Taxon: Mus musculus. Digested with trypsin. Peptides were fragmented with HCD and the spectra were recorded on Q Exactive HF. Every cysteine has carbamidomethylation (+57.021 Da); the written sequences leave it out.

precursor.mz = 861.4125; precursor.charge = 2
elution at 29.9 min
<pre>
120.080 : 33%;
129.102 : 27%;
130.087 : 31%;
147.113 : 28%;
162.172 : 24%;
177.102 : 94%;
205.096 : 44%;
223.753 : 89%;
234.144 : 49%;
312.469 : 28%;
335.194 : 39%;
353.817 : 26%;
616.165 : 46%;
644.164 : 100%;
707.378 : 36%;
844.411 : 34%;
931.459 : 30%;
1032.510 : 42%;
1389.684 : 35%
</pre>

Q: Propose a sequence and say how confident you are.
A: GFQGTAQTSHGALMTSK - 0.99

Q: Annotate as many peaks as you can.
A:
120.08 → immonium F
129.10 → y1-H2O
130.09 → y1-NH3
147.11 → y1
177.10 → a2
205.10 → b2
234.14 → y2
335.19 → y3
707.38 → y7
931.46 → y9
1032.51 → y10
1389.68 → y14

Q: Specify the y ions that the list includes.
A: y1, y2, y3, y7, y9, y10 and y14.

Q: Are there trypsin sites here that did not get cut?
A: None.